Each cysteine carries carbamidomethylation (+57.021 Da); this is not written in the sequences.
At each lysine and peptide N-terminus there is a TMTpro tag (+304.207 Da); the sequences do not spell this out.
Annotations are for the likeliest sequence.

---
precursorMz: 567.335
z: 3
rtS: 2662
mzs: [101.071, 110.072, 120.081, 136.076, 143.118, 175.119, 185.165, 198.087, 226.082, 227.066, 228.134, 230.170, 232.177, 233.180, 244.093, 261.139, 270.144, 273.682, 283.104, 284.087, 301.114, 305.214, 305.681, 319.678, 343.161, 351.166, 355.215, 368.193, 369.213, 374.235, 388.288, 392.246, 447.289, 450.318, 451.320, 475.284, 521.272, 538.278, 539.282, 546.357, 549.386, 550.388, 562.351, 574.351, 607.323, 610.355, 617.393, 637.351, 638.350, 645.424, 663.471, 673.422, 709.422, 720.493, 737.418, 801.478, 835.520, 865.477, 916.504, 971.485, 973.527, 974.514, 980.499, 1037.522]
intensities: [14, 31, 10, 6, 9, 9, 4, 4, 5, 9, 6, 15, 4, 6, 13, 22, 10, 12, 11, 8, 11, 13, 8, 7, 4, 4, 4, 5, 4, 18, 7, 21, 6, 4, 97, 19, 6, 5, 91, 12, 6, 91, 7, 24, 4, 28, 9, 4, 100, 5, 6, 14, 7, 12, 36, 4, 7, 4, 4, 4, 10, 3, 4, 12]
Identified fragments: 451.320 y1 +K, 550.388 y2 +V, 663.471 y3 +I, 720.493 y4 +G, 835.520 y5 +D, 392.246 b1 +S, 539.282 b2 +M[Oxidation], 638.350 b3 +V, 737.418 b4 +V, 865.477 b5 +Q, 980.499 b6 +D, 1037.522 b7 +G, 475.284 b2-CH4SO, 521.272 b2-H2O, 574.351 b3-CH4SO, 673.422 b4-CH4SO, 801.478 b5-CH4SO, 916.504 b6-CH4SO, 973.527 b7-CH4SO, 610.355 a3, 709.422 a4, 228.134 int(VQ), 244.093 int(QD), 301.114 int(QDG), 343.161 int(VQD), 101.071 immonium Q, 305.214 intact tag
Likeliest peptide: SM[Oxidation]VVQDGIVK
Estimated probability: 0.99
Elemental formula: C62[13C]14H132N14[15N]4O22S
Share of listed intensity explained: 69%
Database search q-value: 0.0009
Measured neutral mass: 1698.983 Da
Cleavage: one end was not made by the enzyme

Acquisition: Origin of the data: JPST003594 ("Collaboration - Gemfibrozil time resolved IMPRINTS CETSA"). Source species: Homo sapiens. Recorded for this sample: strain: PC3; fraction: 12. Proteins were proteolysed with trypsin. MS instrument: Q Exactive | fragmentation: HCD.